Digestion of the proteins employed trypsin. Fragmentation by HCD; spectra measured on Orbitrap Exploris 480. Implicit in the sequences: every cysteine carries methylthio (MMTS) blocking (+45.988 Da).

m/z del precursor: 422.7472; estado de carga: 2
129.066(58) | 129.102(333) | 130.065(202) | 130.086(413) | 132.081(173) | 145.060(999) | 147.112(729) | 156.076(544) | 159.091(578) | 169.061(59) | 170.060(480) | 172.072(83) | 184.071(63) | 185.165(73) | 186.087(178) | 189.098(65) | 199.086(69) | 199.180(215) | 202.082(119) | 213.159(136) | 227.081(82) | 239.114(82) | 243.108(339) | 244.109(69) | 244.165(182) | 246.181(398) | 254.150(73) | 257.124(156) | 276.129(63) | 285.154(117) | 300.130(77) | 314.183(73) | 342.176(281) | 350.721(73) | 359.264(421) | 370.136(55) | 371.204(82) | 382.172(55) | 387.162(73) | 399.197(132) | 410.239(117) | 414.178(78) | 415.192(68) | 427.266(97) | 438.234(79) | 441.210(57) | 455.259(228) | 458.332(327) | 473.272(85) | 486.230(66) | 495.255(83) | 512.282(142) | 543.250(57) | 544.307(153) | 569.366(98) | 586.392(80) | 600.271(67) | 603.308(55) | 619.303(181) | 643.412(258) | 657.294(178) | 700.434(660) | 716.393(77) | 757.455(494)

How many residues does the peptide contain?
The peptide is 9 residues long.

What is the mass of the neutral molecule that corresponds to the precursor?
Mass (neutral) 843.480 Da, computed as (m/z − 1.00728) × 2.

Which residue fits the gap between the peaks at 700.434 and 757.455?
They sit 57.021 apart, and that matches glycine (G) (residue mass 57.021).

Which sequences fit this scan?
SGGGQVLVK
Estimated confidence: high, 99%
Alternative assignments: none found

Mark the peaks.
ion	m/z
y1-H2O	129.102
y1-NH3	130.086
b2	145.060
y1	147.112
internal GGG	172.072
b3-H2O	184.071
internal VL-CO	185.165
internal GQ	186.087
b3	202.082
internal VL	213.159
internal GGQ	243.108
y2	246.181
internal GQV	285.154
internal GGGQ	300.130
internal GGQV	342.176
y7^2+	350.721
y3	359.264
b5-NH3	370.136
b5	387.162
y4	458.332
b6	486.230
y5-NH3	569.366
y5	586.392
y6	643.412
y7	700.434
y8	757.455

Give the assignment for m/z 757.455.
Ion: y8. m/z: 757.455. Corresponds to the last 8 residues (GGGQVLVK), charge 1+.